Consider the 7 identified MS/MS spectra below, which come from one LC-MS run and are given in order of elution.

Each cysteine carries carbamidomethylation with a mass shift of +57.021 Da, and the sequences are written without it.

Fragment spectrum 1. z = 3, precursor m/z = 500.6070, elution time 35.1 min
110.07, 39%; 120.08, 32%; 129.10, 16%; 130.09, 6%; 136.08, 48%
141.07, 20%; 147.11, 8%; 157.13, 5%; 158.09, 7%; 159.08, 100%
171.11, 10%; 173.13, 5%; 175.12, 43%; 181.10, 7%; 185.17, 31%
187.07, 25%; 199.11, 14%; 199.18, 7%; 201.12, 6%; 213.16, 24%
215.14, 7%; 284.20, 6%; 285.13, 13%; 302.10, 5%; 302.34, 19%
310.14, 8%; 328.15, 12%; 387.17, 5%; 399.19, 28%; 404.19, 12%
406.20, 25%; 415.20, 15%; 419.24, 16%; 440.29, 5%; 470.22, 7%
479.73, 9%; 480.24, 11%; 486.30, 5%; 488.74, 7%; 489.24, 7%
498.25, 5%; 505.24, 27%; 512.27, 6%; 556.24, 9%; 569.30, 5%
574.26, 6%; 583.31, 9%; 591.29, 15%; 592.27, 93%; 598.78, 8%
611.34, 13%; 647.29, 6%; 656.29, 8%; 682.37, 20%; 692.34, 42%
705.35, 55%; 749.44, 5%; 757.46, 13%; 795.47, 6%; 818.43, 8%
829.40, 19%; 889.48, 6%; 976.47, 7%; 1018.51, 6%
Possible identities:
* VLAPTEAIISTNDR - 0.99
Monoisotopic mass: 1498.7991 Da
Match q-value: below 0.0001
Neutral mass: 1498.799 Da
Stretches of unproven order: V1-L2, P4-T5, N12-D13
Annotated peaks:
110.07, 39% = ?; 120.08, 32% = ?; 129.10, 16% = ?; 130.09, 6% = ?; 136.08, 48% = ?
141.07, 20% = ?; 147.11, 8% = ?; 157.13, 5% = ?; 158.09, 7% = y(1)-NH3; 159.08, 100% = ?
171.11, 10% = ?; 173.13, 5% = ?; 175.12, 43% = y(1); 181.10, 7% = ?; 185.17, 31% = a(2)
187.07, 25% = ?; 199.11, 14% = ?; 199.18, 7% = ?; 201.12, 6% = ?; 213.16, 24% = b(2)
215.14, 7% = ?; 284.20, 6% = b(3); 285.13, 13% = ?; 302.10, 5% = ?; 302.34, 19% = ?
310.14, 8% = PTE-H2O internal; 328.15, 12% = PTE internal; 387.17, 5% = ?; 399.19, 28% = APTE internal; 404.19, 12% = y(3)
406.20, 25% = ?; 415.20, 15% = ?; 419.24, 16% = ?; 440.29, 5% = ?; 470.22, 7% = ?
479.73, 9% = ?; 480.24, 11% = ?; 486.30, 5% = ?; 488.74, 7% = ?; 489.24, 7% = ?
498.25, 5% = ?; 505.24, 27% = y(4); 512.27, 6% = PTEAI internal; 556.24, 9% = ?; 569.30, 5% = ?
574.26, 6% = y(5)-H2O; 583.31, 9% = ?; 591.29, 15% = ?; 592.27, 93% = y(5); 598.78, 8% = ?
611.34, 13% = b(6); 647.29, 6% = ?; 656.29, 8% = ?; 682.37, 20% = b(7); 692.34, 42% = ?
705.35, 55% = y(6); 749.44, 5% = ?; 757.46, 13% = ?; 795.47, 6% = b(8); 818.43, 8% = y(7)
829.40, 19% = ?; 889.48, 6% = y(8); 976.47, 7% = ?; 1018.51, 6% = y(9)

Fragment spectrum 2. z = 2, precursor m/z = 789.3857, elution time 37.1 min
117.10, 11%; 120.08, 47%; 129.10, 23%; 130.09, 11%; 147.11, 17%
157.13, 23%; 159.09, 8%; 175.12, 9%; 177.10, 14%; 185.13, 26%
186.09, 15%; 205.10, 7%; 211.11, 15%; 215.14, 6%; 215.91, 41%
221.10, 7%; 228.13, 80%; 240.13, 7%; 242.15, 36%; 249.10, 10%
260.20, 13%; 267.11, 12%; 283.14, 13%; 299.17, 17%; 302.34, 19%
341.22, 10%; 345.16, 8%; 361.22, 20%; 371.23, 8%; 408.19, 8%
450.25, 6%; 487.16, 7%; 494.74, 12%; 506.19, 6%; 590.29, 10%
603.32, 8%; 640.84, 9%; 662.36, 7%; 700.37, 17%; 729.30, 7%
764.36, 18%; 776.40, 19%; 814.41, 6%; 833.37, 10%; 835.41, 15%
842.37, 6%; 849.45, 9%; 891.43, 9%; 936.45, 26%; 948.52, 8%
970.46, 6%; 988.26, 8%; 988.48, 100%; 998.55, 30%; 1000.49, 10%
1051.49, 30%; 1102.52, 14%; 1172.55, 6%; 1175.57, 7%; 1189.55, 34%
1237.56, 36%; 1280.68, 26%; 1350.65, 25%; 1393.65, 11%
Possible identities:
* IAGFSNPDNCIELK - 0.99
Monoisotopic mass: 1576.7555 Da
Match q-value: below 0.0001
Protein: Pyruvate kinase (QR46_0195, A0A132P076)
Protein positions: 112-125
Neutral mass: 1576.757 Da
Stretches of unproven order: I1-A2, F4-S5, C10-E12
Annotated peaks:
117.10, 11% = ?; 120.08, 47% = imm. F; 129.10, 23% = y(1)-H2O; 130.09, 11% = y(1)-NH3; 147.11, 17% = y(1)
157.13, 23% = a(2); 159.09, 8% = ?; 175.12, 9% = ?; 177.10, 14% = ?; 185.13, 26% = b(2)
186.09, 15% = ?; 205.10, 7% = ?; 211.11, 15% = ?; 215.14, 6% = ?; 215.91, 41% = ?
221.10, 7% = ?; 228.13, 80% = ?; 240.13, 7% = ?; 242.15, 36% = b(3); 249.10, 10% = ?
260.20, 13% = y(2); 267.11, 12% = ?; 283.14, 13% = ?; 299.17, 17% = ?; 302.34, 19% = ?
341.22, 10% = ?; 345.16, 8% = ?; 361.22, 20% = ?; 371.23, 8% = y(3)-H2O; 408.19, 8% = ?
450.25, 6% = ?; 487.16, 7% = PDNC internal; 494.74, 12% = y(8) 2+; 506.19, 6% = ?; 590.29, 10% = b(6)
603.32, 8% = ?; 640.84, 9% = ?; 662.36, 7% = y(5); 700.37, 17% = ?; 729.30, 7% = ?
764.36, 18% = ?; 776.40, 19% = y(6); 814.41, 6% = ?; 833.37, 10% = ?; 835.41, 15% = ?
842.37, 6% = ?; 849.45, 9% = ?; 891.43, 9% = y(7); 936.45, 26% = ?; 948.52, 8% = ?
970.46, 6% = y(8)-H2O; 988.26, 8% = ?; 988.48, 100% = y(8); 998.55, 30% = ?; 1000.49, 10% = ?
1051.49, 30% = ?; 1102.52, 14% = y(9); 1172.55, 6% = ?; 1175.57, 7% = ?; 1189.55, 34% = ?
1237.56, 36% = ?; 1280.68, 26% = ?; 1350.65, 25% = ?; 1393.65, 11% = y(12)

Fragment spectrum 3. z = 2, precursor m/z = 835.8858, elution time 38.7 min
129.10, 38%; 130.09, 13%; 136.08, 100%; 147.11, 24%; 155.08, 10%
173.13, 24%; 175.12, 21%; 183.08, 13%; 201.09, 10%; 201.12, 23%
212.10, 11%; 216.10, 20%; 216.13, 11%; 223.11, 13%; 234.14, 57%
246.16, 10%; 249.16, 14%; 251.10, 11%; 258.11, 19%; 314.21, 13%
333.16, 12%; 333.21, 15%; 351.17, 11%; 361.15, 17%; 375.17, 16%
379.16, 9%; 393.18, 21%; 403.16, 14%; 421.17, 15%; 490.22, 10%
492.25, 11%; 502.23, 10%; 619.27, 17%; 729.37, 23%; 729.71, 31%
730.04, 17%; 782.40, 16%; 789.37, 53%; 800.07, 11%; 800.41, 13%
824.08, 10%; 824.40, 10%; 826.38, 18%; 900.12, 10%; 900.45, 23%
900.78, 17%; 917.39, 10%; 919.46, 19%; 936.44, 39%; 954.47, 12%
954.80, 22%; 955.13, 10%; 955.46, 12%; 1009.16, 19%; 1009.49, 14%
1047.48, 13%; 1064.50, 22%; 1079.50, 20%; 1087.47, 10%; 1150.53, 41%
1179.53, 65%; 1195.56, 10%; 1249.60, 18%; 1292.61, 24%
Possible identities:
* GASYIDQFGIEDEAR - 0.99
Monoisotopic mass: 1669.7584 Da
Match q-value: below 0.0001
Protein: Uncharacterized protein (QR46_0359, A0A132NZY2)
Protein positions: 417-431
Neutral mass: 1669.757 Da
Stretches of unproven order: G1-S3, G9-I10, D12-E13
Annotated peaks:
129.10, 38% = ?; 130.09, 13% = ?; 136.08, 100% = imm. Y; 147.11, 24% = ?; 155.08, 10% = ?
173.13, 24% = ?; 175.12, 21% = y(1); 183.08, 13% = ?; 201.09, 10% = ?; 201.12, 23% = ?
212.10, 11% = ?; 216.10, 20% = b(3); 216.13, 11% = ?; 223.11, 13% = ?; 234.14, 57% = ?
246.16, 10% = y(2); 249.16, 14% = ?; 251.10, 11% = ?; 258.11, 19% = ?; 314.21, 13% = ?
333.16, 12% = QFG internal; 333.21, 15% = ?; 351.17, 11% = a(4); 361.15, 17% = b(4)-H2O; 375.17, 16% = ?
379.16, 9% = b(4); 393.18, 21% = ?; 403.16, 14% = ?; 421.17, 15% = ?; 490.22, 10% = y(4)
492.25, 11% = b(5); 502.23, 10% = ?; 619.27, 17% = y(5); 729.37, 23% = ?; 729.71, 31% = ?
730.04, 17% = ?; 782.40, 16% = ?; 789.37, 53% = y(7); 800.07, 11% = ?; 800.41, 13% = ?
824.08, 10% = ?; 824.40, 10% = ?; 826.38, 18% = ?; 900.12, 10% = ?; 900.45, 23% = ?
900.78, 17% = ?; 917.39, 10% = ?; 919.46, 19% = ?; 936.44, 39% = y(8); 954.47, 12% = ?
954.80, 22% = ?; 955.13, 10% = ?; 955.46, 12% = ?; 1009.16, 19% = ?; 1009.49, 14% = ?
1047.48, 13% = y(9)-NH3; 1064.50, 22% = y(9); 1079.50, 20% = ?; 1087.47, 10% = ?; 1150.53, 41% = ?
1179.53, 65% = y(10); 1195.56, 10% = ?; 1249.60, 18% = ?; 1292.61, 24% = y(11)

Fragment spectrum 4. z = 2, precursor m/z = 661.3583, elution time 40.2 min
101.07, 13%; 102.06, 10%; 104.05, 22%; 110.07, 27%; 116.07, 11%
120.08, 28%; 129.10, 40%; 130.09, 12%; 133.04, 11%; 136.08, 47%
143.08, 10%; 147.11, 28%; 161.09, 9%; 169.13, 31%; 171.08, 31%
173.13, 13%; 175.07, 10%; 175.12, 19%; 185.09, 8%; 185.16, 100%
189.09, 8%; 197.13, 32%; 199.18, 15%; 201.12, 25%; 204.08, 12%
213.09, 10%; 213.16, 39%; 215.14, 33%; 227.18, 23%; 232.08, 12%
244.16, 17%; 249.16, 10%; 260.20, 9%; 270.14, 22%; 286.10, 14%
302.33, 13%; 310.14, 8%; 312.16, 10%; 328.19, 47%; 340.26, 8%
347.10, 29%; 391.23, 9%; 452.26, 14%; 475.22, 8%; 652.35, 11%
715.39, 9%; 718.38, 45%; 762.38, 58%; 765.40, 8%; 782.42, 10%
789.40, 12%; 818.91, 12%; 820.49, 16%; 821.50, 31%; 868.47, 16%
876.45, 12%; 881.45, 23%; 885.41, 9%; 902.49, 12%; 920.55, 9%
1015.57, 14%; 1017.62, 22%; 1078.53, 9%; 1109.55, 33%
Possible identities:
* IVDIYPETFPK - 0.99
Monoisotopic mass: 1320.6966 Da
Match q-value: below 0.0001
Protein: Heat repeat family protein/ Importin beta-3 subunit (QR46_4337, A0A132NNN8)
Protein positions: 644-654
Neutral mass: 1320.702 Da
Stretches of unproven order: I1-V2, P6-T8
Annotated peaks:
101.07, 13% = ?; 102.06, 10% = imm. E; 104.05, 22% = ?; 110.07, 27% = ?; 116.07, 11% = ?
120.08, 28% = imm. F; 129.10, 40% = y(1)-H2O; 130.09, 12% = y(1)-NH3; 133.04, 11% = ?; 136.08, 47% = imm. Y
143.08, 10% = ?; 147.11, 28% = y(1); 161.09, 9% = ?; 169.13, 31% = ?; 171.08, 31% = ?
173.13, 13% = ?; 175.07, 10% = ?; 175.12, 19% = ?; 185.09, 8% = ?; 185.16, 100% = a(2)
189.09, 8% = ?; 197.13, 32% = ?; 199.18, 15% = ?; 201.12, 25% = ?; 204.08, 12% = ?
213.09, 10% = ?; 213.16, 39% = b(2); 215.14, 33% = ?; 227.18, 23% = ?; 232.08, 12% = ?
244.16, 17% = y(2); 249.16, 10% = ?; 260.20, 9% = ?; 270.14, 22% = ?; 286.10, 14% = ?
302.33, 13% = ?; 310.14, 8% = ?; 312.16, 10% = ?; 328.19, 47% = b(3); 340.26, 8% = ?
347.10, 29% = ?; 391.23, 9% = y(3); 452.26, 14% = ?; 475.22, 8% = PETF internal; 652.35, 11% = prec-H2O 2+
715.39, 9% = ?; 718.38, 45% = y(6); 762.38, 58% = ?; 765.40, 8% = ?; 782.42, 10% = ?
789.40, 12% = ?; 818.91, 12% = ?; 820.49, 16% = ?; 821.50, 31% = ?; 868.47, 16% = ?
876.45, 12% = ?; 881.45, 23% = y(7); 885.41, 9% = ?; 902.49, 12% = ?; 920.55, 9% = ?
1015.57, 14% = ?; 1017.62, 22% = ?; 1078.53, 9% = ?; 1109.55, 33% = y(9)

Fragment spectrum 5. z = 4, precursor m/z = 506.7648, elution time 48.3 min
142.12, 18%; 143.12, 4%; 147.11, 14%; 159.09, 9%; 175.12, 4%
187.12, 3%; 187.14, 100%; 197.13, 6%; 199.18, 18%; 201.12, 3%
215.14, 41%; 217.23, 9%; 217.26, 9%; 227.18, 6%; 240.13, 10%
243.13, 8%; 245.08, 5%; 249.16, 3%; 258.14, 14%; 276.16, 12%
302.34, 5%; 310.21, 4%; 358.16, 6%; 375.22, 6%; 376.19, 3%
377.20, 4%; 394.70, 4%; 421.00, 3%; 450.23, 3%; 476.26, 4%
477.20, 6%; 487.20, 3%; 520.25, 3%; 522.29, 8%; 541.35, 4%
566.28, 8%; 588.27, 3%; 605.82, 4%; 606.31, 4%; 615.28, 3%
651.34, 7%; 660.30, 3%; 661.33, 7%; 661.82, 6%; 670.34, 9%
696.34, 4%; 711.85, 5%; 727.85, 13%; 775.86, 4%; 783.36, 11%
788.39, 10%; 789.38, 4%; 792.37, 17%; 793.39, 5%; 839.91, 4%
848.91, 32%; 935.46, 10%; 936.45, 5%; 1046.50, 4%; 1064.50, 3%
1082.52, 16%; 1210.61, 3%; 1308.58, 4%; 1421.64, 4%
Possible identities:
* ITILEDEKFFHEFVEK - 0.99
Monoisotopic mass: 2023.0302 Da
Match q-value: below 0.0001
Neutral mass: 2023.030 Da
Stretches of unproven order: I1-T2
Annotated peaks:
142.12, 18% = ?; 143.12, 4% = ?; 147.11, 14% = y(1); 159.09, 9% = ?; 175.12, 4% = ?
187.12, 3% = ?; 187.14, 100% = a(2); 197.13, 6% = b(2)-H2O; 199.18, 18% = IL-CO internal; 201.12, 3% = ?
215.14, 41% = b(2); 217.23, 9% = ?; 217.26, 9% = ?; 227.18, 6% = IL internal; 240.13, 10% = ?
243.13, 8% = LE internal; 245.08, 5% = ED internal; 249.16, 3% = ?; 258.14, 14% = y(2)-H2O; 276.16, 12% = y(2)
302.34, 5% = ?; 310.21, 4% = b(3)-H2O; 358.16, 6% = LED internal; 375.22, 6% = y(3); 376.19, 3% = ?
377.20, 4% = ?; 394.70, 4% = y(6) 2+; 421.00, 3% = ?; 450.23, 3% = ?; 476.26, 4% = ?
477.20, 6% = ?; 487.20, 3% = LEDE internal; 520.25, 3% = ?; 522.29, 8% = y(4); 541.35, 4% = ?
566.28, 8% = y(13) 3+; 588.27, 3% = ?; 605.82, 4% = y(9) 2+; 606.31, 4% = y(9) 2+ isotope; 615.28, 3% = ?
651.34, 7% = y(5); 660.30, 3% = ?; 661.33, 7% = y(10)-H2O 2+; 661.82, 6% = y(10)-NH3 2+; 670.34, 9% = y(10) 2+
696.34, 4% = ?; 711.85, 5% = ?; 727.85, 13% = y(11) 2+; 775.86, 4% = ?; 783.36, 11% = y(12)-H2O 2+
788.39, 10% = y(6); 789.38, 4% = ?; 792.37, 17% = y(12) 2+; 793.39, 5% = ?; 839.91, 4% = y(13)-H2O 2+
848.91, 32% = y(13) 2+; 935.46, 10% = y(7); 936.45, 5% = ?; 1046.50, 4% = ?; 1064.50, 3% = ?
1082.52, 16% = y(8); 1210.61, 3% = ?; 1308.58, 4% = ?; 1421.64, 4% = ?

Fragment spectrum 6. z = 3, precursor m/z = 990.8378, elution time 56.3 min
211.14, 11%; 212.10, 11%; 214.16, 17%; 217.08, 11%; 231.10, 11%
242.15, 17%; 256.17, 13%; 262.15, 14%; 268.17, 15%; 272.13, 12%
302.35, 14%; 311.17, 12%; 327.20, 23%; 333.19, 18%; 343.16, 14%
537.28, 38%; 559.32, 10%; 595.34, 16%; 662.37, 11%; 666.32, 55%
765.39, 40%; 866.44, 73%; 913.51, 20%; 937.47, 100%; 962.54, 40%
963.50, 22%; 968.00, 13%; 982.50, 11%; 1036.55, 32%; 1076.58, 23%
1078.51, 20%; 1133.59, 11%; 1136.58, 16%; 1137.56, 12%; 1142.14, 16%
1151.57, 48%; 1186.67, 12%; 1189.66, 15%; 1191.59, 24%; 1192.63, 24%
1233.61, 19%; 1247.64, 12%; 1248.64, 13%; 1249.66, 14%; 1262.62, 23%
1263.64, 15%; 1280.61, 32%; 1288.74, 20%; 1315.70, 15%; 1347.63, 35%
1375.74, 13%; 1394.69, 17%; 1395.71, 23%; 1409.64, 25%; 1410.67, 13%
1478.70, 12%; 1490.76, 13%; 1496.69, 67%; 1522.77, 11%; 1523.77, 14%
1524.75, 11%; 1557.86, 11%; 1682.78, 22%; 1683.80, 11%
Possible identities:
* IPTKYPNVYLVSVSEEDVATVEGFASR - 0.99
Monoisotopic mass: 2969.5022 Da
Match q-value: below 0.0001
Protein: Protein disulfide reductase/ TlpA-like family protein/ FixW (QR46_1281, A0A132NXA2)
Protein positions: 45-71
Neutral mass: 2969.492 Da
Stretches of unproven order: I1-P2, T3-V8, G23-F24, S26-R27
Annotated peaks:
211.14, 11% = b(2); 212.10, 11% = PN internal; 214.16, 17% = ?; 217.08, 11% = SE internal; 231.10, 11% = ?
242.15, 17% = ?; 256.17, 13% = ?; 262.15, 14% = y(2); 268.17, 15% = ?; 272.13, 12% = ?
302.35, 14% = ?; 311.17, 12% = PNV internal; 327.20, 23% = PTK internal; 333.19, 18% = y(3); 343.16, 14% = ?
537.28, 38% = y(5); 559.32, 10% = ?; 595.34, 16% = b(10) 2+; 662.37, 11% = ?; 666.32, 55% = y(6)
765.39, 40% = y(7); 866.44, 73% = y(8); 913.51, 20% = b(8); 937.47, 100% = y(9); 962.54, 40% = ?
963.50, 22% = ?; 968.00, 13% = b(17) 2+; 982.50, 11% = ?; 1036.55, 32% = y(10); 1076.58, 23% = b(9)
1078.51, 20% = ?; 1133.59, 11% = ?; 1136.58, 16% = ?; 1137.56, 12% = ?; 1142.14, 16% = ?
1151.57, 48% = y(11); 1186.67, 12% = ?; 1189.66, 15% = b(10); 1191.59, 24% = ?; 1192.63, 24% = ?
1233.61, 19% = ?; 1247.64, 12% = ?; 1248.64, 13% = ?; 1249.66, 14% = ?; 1262.62, 23% = y(12)-H2O
1263.64, 15% = ?; 1280.61, 32% = y(12); 1288.74, 20% = b(11); 1315.70, 15% = ?; 1347.63, 35% = ?
1375.74, 13% = b(12); 1394.69, 17% = ?; 1395.71, 23% = ?; 1409.64, 25% = y(13); 1410.67, 13% = ?
1478.70, 12% = ?; 1490.76, 13% = ?; 1496.69, 67% = y(14); 1522.77, 11% = ?; 1523.77, 14% = ?
1524.75, 11% = ?; 1557.86, 11% = ?; 1682.78, 22% = y(16); 1683.80, 11% = ?

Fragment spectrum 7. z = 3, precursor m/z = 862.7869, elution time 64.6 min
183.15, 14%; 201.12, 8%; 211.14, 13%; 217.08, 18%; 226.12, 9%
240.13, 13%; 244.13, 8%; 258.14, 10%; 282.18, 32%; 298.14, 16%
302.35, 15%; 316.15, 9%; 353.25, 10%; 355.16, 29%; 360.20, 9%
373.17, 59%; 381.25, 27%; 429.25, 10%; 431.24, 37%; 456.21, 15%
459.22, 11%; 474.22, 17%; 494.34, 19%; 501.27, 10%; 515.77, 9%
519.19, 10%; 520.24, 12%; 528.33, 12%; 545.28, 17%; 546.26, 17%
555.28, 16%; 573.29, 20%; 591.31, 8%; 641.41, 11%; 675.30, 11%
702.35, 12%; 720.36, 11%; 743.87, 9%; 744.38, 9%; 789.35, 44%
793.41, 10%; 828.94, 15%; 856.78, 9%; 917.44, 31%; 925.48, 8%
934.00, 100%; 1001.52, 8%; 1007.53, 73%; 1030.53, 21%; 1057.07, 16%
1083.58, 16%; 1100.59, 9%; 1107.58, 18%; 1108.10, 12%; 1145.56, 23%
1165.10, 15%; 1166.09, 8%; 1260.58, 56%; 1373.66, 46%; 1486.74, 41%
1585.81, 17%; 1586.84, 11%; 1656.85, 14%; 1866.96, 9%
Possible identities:
* (ac)-SKDTVFPIAVLIDDLKNEDANAR - 0.95
Monoisotopic mass: 2585.3337 Da
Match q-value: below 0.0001
Protein: Heat repeat family protein / Ser/Thr phosphatase 2A/ 65kDa reg sub A (QR46_4355, A0A132NNK2)
Protein positions: 6-28
Neutral mass: 2585.339 Da
Stretches of unproven order: S1-K2, P7-I8, N21-R23
Annotated peaks:
183.15, 14% = PI-CO internal; 201.12, 8% = TV internal; 211.14, 13% = PI internal; 217.08, 18% = DT internal; 226.12, 9% = ?
240.13, 13% = b(2)-H2O; 244.13, 8% = KD internal; 258.14, 10% = b(2); 282.18, 32% = PIA internal; 298.14, 16% = DTV-H2O internal
302.35, 15% = ?; 316.15, 9% = DTV internal; 353.25, 10% = ?; 355.16, 29% = b(3)-H2O; 360.20, 9% = y(3)
373.17, 59% = b(3); 381.25, 27% = PIAV internal; 429.25, 10% = FPIA internal; 431.24, 37% = y(4); 456.21, 15% = b(4)-H2O
459.22, 11% = y(8) 2+; 474.22, 17% = b(4); 494.34, 19% = PIAVL internal; 501.27, 10% = b(9) 2+; 515.77, 9% = y(9) 2+
519.19, 10% = ?; 520.24, 12% = ?; 528.33, 12% = ?; 545.28, 17% = ?; 546.26, 17% = y(5)
555.28, 16% = b(5)-H2O; 573.29, 20% = b(5); 591.31, 8% = ?; 641.41, 11% = ?; 675.30, 11% = y(6)
702.35, 12% = b(6)-H2O; 720.36, 11% = b(6); 743.87, 9% = y(13) 2+; 744.38, 9% = y(13) 2+ isotope; 789.35, 44% = y(7)
793.41, 10% = y(14) 2+; 828.94, 15% = y(15) 2+; 856.78, 9% = prec-H2O 3+; 917.44, 31% = y(8); 925.48, 8% = y(17)-NH3 2+
934.00, 100% = y(17) 2+; 1001.52, 8% = b(9); 1007.53, 73% = y(18) 2+; 1030.53, 21% = y(9); 1057.07, 16% = y(19) 2+
1083.58, 16% = b(10)-NH3; 1100.59, 9% = b(10); 1107.58, 18% = y(20) 2+; 1108.10, 12% = ?; 1145.56, 23% = y(10)
1165.10, 15% = y(21) 2+; 1166.09, 8% = ?; 1260.58, 56% = y(11); 1373.66, 46% = y(12); 1486.74, 41% = y(13)
1585.81, 17% = y(14); 1586.84, 11% = ?; 1656.85, 14% = y(15); 1866.96, 9% = y(17)

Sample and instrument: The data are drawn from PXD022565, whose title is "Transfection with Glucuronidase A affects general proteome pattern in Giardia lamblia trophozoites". Organism: Giardia duodenalis assemblage B. Experimental condition: strain: WBC6; material: trophozoites; genotype: wild type (untransfected); medium: modified TYI-S-33. Digestion: trypsin. Instrument = Q Exactive HF; fragmentation = HCD.